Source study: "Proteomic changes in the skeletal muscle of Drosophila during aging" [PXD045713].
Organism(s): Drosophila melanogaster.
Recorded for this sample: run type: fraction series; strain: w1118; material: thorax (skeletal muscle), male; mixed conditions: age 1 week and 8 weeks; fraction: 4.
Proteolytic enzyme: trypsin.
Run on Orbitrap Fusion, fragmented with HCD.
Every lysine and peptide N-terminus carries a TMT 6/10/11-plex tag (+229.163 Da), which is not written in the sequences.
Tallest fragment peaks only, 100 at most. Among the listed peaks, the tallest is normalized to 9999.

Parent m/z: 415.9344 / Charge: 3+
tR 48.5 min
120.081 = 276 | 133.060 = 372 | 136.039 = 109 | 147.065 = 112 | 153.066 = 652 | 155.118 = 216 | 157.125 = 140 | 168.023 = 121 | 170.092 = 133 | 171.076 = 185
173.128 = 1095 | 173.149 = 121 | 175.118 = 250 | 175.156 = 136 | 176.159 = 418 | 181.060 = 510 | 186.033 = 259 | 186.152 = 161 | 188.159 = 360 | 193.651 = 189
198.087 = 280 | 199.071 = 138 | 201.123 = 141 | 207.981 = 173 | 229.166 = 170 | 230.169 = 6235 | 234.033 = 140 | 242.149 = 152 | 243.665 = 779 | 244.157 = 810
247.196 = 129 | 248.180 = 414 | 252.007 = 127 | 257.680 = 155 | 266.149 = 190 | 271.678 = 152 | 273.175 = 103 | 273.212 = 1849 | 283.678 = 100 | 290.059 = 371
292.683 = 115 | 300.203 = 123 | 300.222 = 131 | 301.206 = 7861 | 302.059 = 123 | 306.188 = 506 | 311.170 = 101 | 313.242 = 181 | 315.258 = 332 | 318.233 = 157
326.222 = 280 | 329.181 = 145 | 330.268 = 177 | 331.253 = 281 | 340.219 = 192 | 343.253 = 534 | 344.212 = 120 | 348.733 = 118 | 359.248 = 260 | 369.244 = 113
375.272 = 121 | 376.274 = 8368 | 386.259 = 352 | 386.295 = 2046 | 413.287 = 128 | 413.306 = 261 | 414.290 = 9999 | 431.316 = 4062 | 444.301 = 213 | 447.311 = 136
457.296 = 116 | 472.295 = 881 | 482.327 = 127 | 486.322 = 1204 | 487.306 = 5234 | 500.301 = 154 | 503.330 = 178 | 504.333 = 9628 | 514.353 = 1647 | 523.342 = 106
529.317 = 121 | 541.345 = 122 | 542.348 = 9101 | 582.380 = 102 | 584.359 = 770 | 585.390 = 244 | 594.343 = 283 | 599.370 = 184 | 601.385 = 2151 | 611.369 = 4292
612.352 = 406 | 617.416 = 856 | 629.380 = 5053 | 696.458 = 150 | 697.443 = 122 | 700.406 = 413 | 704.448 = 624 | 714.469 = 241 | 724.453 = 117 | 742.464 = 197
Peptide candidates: {"ALQSLQK": "99%"}
Modified residues: only the fixed ones
Monoisotopic mass: 1244.7858 Da
Peaks accounted for:
173.128	internal SL-CO
201.123	internal SL
230.169	tag ion
242.149	internal LQ
244.157	y2-NH3++
273.212	a1+
301.206	b1+
311.170	internal LQS-H2O
329.181	internal LQS
344.212	y4-NH3++
359.248	y1-NH3+
376.274	y1+
386.295	a2+
414.290	b2+
486.322	y2-H2O+
487.306	y2-NH3+
504.333	y2+
514.353	a3+
542.348	b3+
601.385	a4+
611.369	b4-H2O+
612.352	b4-NH3+
617.416	y3+
629.380	b4+
704.448	y4+
714.469	a5+
724.453	b5-H2O+
742.464	b5+